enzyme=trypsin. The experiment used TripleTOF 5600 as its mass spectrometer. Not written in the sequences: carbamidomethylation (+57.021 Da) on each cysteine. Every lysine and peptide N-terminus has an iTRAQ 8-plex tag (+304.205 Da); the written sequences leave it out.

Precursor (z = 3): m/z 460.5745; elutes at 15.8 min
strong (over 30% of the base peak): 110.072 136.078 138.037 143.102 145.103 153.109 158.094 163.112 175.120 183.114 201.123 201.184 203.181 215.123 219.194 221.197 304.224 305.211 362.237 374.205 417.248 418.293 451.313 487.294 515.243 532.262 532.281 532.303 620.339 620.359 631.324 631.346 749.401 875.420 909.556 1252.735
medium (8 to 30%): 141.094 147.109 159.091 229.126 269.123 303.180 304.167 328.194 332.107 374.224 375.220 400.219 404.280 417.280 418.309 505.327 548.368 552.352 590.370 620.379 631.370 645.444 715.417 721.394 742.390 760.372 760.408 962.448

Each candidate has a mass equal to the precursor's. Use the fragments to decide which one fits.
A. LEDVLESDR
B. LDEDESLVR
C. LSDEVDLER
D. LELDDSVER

LSDEVDLER (C). Series b and y, matched ions: 3 for A, 3 for B, 12 for C and 4 for D.

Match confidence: almost certain, 99%
Fragment ions:
- 175.120: y1
- 417.248: y3
- 532.281: y4
- 620.359: b3
- 418.293: b1
- 749.401: b4
- 631.346: y5
- 515.243: y4-NH3
- 158.094: y1-NH3
- 875.420: y7
- 742.390: y6-H2O
- 505.327: b2
- 304.167: y2
- 962.448: y8
- 400.219: y3-NH3
- 760.372: y6